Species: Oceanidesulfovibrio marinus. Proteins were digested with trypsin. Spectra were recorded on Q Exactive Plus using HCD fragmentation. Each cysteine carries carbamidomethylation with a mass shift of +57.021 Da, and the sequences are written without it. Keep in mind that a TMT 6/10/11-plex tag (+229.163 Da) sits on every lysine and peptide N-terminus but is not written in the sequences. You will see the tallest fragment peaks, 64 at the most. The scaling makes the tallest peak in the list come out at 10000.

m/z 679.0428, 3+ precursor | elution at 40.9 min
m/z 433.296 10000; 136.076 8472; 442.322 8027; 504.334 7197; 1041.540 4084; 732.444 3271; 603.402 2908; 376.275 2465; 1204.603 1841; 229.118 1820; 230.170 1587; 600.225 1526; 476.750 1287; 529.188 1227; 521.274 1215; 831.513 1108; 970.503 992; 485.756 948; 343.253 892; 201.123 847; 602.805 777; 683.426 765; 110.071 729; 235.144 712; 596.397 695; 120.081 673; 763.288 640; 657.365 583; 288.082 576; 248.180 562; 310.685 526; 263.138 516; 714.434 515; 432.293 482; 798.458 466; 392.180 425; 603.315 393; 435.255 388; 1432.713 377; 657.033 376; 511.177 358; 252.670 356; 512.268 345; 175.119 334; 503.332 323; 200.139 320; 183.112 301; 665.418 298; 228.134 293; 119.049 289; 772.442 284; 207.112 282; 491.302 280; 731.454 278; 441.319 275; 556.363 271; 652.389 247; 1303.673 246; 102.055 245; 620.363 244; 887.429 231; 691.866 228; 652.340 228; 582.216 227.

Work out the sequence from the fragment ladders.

With m/z 679.0428 and charge 3+, the precursor has a neutral mass of 2034.107 Da.

y ions read from the C-terminal end; the starting point is water plus a proton (19.018):
y1 376.275: +357.257 = K(+229.16)
y2 433.296: +57.021 = G
y3 504.334: +71.038 = A
y4 603.402: +99.068 = V
y5 732.444: +129.042 = E
y6 831.513: +99.069 = V
Whole peptide (MH+) minus the last y ion: 1203.60 = a gap (residues unknown)

b-ion ladder, read starting at the N-terminus, from a single proton (1.007):
b1 343.253: +342.246 = L/I with the terminal +229.16
b2 442.322: +99.069 = V
b4 596.397: +154.075 = a gap that may be G + P (this step gives no order)
b5 683.426: +87.029 = S
b6 798.458: +115.032 = a mass that would fit D
b8 970.503: +172.045 = a gap that may be D + G (this step gives no order)
b9 1041.540: +71.037 = A
b10 1204.603: +163.063 = Y
b11 1303.673: +99.070 = V
b12 1432.713: +129.040 = E

These steps get as far as LV[154.075 Da]S[115.032 Da][172.045 Da]AYVEVAGK, leaving the gaps open. L stands for leucine or isoleucine, which have the same mass.

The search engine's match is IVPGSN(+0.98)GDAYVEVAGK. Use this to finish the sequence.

154.075: PG, 154.074 by calculation
115.032: N(+0.98), 115.027 by calculation
172.045: GD, 172.048 by calculation
Peptide mass: 2034.104 Da (calculated).

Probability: 99%
Matched peaks: y1 376.275; y2 433.296; y3 504.334; y3^2+ 252.670; y4 603.402; y5 732.444; y6 831.513; b1 343.253; b2 442.322; b4 596.397; b5 683.426; b6 798.458; b8 970.503; b9 1041.540; b10 1204.603; b11 1303.673; b12 1432.713; y5-18 714.434; b5-18 665.418; int VE-28 201.123; int VAG 228.134; int VE 229.118; int YV-28 235.144; int YV 263.138; int N(+0.98)GD 288.082; int YVE 392.180; int PGSN(+0.98)GD 529.188; E immonium 102.055; Y immonium 136.076; cleaved tag 230.170